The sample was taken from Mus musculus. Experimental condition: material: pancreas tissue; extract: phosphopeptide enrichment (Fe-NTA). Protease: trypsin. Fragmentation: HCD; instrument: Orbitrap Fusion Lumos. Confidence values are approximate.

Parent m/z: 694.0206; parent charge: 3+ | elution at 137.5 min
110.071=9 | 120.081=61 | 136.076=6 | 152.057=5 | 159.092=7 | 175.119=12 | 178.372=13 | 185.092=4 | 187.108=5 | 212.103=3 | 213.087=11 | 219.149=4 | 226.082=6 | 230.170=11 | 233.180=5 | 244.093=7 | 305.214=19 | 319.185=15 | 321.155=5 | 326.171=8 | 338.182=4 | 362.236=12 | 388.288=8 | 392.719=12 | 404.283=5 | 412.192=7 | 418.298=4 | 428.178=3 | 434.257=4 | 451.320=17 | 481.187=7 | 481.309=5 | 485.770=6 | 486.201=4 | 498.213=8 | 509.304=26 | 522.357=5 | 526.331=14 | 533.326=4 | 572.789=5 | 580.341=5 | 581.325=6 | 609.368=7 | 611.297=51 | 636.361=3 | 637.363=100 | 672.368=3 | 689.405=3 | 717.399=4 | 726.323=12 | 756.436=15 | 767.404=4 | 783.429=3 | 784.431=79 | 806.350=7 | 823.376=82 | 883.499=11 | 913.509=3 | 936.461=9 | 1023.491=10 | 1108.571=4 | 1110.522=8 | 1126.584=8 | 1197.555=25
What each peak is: {"y1 +R": 175.119, "y2 +Y": 338.182, "y3 +C[Carbamidomethyl]": 498.213, "y4 +I": 611.297, "y5 +D": 726.323, "y6 +P": 823.376, "y6(2+)": 412.192, "y7 +L": 936.461, "y8 +S": 1023.491, "y9 +S": 1110.522, "y10 +S": 1197.555, "b1 +[TMTpro]-G": 362.236, "b2 +F": 509.304, "b3 +Q": 637.363, "b4 +F": 784.431, "b5 +V": 883.499, "y2-NH3": 321.155, "y3-NH3": 481.187, "y6-NH3": 806.350, "b4-NH3": 767.404, "b8-H2O": 1126.584, "a2": 481.309, "a3": 609.368, "a4": 756.436, "PD-CO internal": 185.092, "VS internal": 187.108, "PD internal": 213.087, "LPD internal": 326.171, "PDIC[Carbamidomethyl] internal": 486.201, "immonium F": 120.081, "immonium Y": 136.076, "cleaved tag": 305.214}
Proposed sequence: [TMTpro]-GFQFVSSSLPDIC[Carbamidomethyl]YR
How sure: confident, 99%
Share of listed intensity explained: 75%
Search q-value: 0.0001
Source protein: CCHC-type zinc finger nucleic acid binding protein (Cnbp, P53996)
Protein positions: 42-56
Measured neutral mass: 2079.040 Da
Order taken from the database: none